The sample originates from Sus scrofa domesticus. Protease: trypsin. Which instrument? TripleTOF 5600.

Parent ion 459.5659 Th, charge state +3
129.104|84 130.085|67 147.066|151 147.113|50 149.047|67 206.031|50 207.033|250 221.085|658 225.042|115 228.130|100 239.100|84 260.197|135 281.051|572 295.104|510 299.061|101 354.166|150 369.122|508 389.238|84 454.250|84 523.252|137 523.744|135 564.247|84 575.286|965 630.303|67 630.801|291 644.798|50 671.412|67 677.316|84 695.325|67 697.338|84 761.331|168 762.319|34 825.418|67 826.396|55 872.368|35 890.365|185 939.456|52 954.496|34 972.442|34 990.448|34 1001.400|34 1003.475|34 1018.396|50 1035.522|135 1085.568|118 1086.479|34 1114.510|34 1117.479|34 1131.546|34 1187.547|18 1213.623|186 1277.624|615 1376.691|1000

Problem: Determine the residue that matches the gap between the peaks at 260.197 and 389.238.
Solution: Observed difference: 129.041. Matching residue: glutamate (E). Residue mass: 129.043.

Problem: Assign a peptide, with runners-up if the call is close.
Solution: VQNIRDM[+15.9949]DELK (prob. 99%)

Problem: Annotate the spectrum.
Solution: 147.113 -> y1+; 260.197 -> y2+; 389.238 -> y3+; 1035.522 -> y8+; 575.286 -> y9++; 1277.624 -> y10+; 228.130 -> b2+; 1117.479 -> b9+; 129.104 -> y1-H2O+; 130.085 -> y1-NH3+; 1131.546 -> y9-H2O+; 1213.623 -> y10-CH4SO+; 630.303 -> y10-H2O++; 630.801 -> y10-NH3++; 1376.691 -> precursor+

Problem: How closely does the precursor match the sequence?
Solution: Error -0.5 ppm vs. calculated m/z 459.5661.

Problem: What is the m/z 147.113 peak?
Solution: m/z 147.113 = y1+; the last residue (K), charge 1+.